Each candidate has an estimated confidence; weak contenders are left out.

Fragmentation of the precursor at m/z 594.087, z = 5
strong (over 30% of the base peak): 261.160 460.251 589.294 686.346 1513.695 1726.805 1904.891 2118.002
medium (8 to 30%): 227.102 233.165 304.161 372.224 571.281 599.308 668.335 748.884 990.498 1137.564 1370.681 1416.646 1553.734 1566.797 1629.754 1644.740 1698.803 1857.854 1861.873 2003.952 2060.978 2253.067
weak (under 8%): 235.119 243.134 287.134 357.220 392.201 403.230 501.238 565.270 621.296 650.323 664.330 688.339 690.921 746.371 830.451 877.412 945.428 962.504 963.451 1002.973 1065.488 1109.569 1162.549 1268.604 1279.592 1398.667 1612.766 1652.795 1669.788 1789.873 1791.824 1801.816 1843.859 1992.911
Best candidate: LFMPHGLGHFMGIDVHDVGGYPEGVER (99%)
Modified residues: none; Formula: C134H196N36O37S2; Explained intensity: 63%; Backbone bonds with an ion: 17 of 26; Protein: Xaa-Pro dipeptidase (NEMVEDRAFT_v1g236342, A7RHF5); Residues: 362-388; Species: Nematostella vectensis; Neutral mass: 2965.399 Da
Ion assignments:
227.10,PE internal
233.17,a2
235.12,PH internal
261.16,b2
287.13,y2-NH3
304.16,y2
392.20,b3
403.23,y3
460.25,y4
571.28,y5-H2O
589.29,y5
599.31,PHGLGH internal
668.34,y6-H2O
686.35,y6
962.50,a9
963.45,y9
990.50,b9
1109.57,a10
1137.56,b10
1162.55,y22-NH3^2+
1268.60,b11
1279.59,y24-NH3^2+
1553.73,b14
1652.80,b15
1698.80,y16
1789.87,b16
1904.89,b17
2003.95,b18
2060.98,b19
2118.00,b20

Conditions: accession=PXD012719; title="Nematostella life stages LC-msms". The specimen is from Nematostella vectensis. Protease: trypsin. The mass spectrometer used for acquisition was Q Exactive. Charge deconvolution was applied to those fragments whose charge was readable.